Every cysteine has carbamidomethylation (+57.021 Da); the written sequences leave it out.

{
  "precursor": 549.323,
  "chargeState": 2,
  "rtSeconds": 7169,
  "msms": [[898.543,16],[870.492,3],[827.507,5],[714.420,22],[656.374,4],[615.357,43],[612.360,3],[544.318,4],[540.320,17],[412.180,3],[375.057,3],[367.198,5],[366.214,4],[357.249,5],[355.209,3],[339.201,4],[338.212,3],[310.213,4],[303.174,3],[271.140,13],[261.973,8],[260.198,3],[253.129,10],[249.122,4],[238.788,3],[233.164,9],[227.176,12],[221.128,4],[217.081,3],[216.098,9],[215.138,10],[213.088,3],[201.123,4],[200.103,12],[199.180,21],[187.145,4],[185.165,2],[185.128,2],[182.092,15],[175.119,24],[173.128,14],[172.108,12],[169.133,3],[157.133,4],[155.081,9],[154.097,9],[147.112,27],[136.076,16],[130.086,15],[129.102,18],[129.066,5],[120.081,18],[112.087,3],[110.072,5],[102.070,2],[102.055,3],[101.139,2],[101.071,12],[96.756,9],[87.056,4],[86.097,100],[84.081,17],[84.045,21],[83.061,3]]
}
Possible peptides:
1) QAALVALQQR, very strong
Modifications: none | Monoisotopic mass: 1096.6353 Da | Matched intensity: 52% | Backbone bonds with an ion: 7 of 9 | Source protein: Pericentriolar material 1 protein C-terminal domain-containing protein (TRIADDRAFT_62202, B3SD46) | Neutral mass: 1096.631 Da
Interpreted peaks:
86.097 immonium L/I
615.357 y5+
175.119 y1+
714.420 y6+
84.045 immonium Q-NH3
540.320 precursor-H2O++
898.543 y8+
182.092 b2-H2O+
271.140 b3+
101.071 a1+
172.108 a2+
200.103 b2+
253.129 b3-H2O+
827.507 y7+
367.198 b4-NH3+
366.214 b4-H2O+
157.133 int. AL-CO
544.318 y4+
303.174 y2+
112.087 immonium R-NH3
185.128 int. AL

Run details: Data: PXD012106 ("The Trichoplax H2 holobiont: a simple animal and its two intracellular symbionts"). Species sampled: Trichoplax sp. H2. Conditions of this sample: material: whole animals. Enzyme: trypsin. Spectra were acquired by HCD fragmentation; the instrument was Q Exactive.